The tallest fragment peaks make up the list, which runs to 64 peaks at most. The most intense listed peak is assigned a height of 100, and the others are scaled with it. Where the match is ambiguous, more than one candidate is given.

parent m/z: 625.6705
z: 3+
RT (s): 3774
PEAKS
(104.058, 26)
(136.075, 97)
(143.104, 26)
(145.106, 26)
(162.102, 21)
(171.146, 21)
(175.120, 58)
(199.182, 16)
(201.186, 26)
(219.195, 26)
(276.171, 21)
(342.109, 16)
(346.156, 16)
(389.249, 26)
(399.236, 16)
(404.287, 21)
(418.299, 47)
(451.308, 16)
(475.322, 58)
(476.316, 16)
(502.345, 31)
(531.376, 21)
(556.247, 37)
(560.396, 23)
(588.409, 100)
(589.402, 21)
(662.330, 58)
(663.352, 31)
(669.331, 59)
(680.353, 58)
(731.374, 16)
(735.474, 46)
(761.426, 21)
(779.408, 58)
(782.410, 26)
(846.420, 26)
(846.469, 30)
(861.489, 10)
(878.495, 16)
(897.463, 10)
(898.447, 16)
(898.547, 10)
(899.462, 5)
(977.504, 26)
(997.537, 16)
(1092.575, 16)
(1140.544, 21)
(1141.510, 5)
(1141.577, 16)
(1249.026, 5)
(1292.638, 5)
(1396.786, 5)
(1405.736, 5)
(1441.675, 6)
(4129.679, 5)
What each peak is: y1 175.120, y2 276.171, y3 389.249, y4 502.345, y7 846.420, y9 1140.544, b1 418.299, b2 475.322, b3 588.409, b4 735.474, b5 898.547, imm. Y 136.075
Assignment: [+304.2054]-IGLFYMDNDLITR
Reliability: firm, 99%
Other possibilities: none in contention
Theoretical neutral mass: 1873.9915 Da; Error: -1.0 ppm; Backbone bonds with an ion: 10 of 12; Organism: Homo sapiens; Neutral mass: 1873.990 Da

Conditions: Source species: Homo sapiens. Conditions of this sample: strain: Calu-3; material: cells. Proteins were digested with trypsin. Mass spectrometer used: TripleTOF 5600.